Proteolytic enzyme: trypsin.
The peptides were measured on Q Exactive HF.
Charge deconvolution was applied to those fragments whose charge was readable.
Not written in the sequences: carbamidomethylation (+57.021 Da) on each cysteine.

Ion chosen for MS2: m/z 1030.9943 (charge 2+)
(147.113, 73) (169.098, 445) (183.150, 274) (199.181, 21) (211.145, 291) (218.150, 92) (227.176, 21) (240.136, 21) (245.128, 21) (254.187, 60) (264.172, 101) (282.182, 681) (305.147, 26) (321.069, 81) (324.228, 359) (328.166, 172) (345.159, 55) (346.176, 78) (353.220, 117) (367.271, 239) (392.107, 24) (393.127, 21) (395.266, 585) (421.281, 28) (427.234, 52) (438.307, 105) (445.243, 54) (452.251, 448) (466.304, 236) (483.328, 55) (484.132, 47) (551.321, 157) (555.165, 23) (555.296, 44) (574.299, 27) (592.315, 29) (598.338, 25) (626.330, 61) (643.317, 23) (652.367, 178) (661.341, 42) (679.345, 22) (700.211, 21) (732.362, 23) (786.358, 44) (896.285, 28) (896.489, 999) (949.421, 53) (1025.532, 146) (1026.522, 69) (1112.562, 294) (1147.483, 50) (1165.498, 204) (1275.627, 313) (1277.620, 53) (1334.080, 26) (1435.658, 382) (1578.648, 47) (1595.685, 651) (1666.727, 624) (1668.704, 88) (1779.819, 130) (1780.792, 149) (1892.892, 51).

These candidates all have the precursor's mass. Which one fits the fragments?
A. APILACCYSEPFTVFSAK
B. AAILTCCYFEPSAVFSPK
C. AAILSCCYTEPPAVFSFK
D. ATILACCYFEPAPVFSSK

Result: A, APILACCYSEPFTVFSAK. Counting the matched b and y ions gives 22 for A, 1 for B, 2 for C and 1 for D.

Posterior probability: 99%
Identified fragments: {"y1": 147.113, "b2": 169.098, "internal PI-CO": 183.150, "internal IL-CO": 199.181, "internal PI": 211.145, "y2": 218.150, "internal IL": 227.176, "internal PF": 245.128, "a3": 254.187, "b3-H2O": 264.172, "b3": 282.182, "internal CC": 321.069, "internal PIL": 324.228, "internal PFT-H2O": 328.166, "internal LAC": 345.159, "internal PFT": 346.176, "a4": 367.271, "internal ACC": 392.107, "b4": 395.266, "a5": 438.307, "internal PFTV": 445.243, "y4": 452.251, "b5": 466.304, "internal CCY": 484.132, "y5": 551.321, "internal PILAC": 555.296, "internal PFTVF": 592.315, "a6": 598.338, "b6": 626.330, "y6": 652.367, "internal PFTVFS": 679.345, "b7": 786.358, "y8": 896.489, "b8": 949.421, "y9": 1025.532, "y10": 1112.562, "b10-H2O": 1147.483, "b10": 1165.498, "y11": 1275.627, "y12": 1435.658, "y13": 1595.685, "y14": 1666.727, "y15": 1779.819, "y16": 1892.892}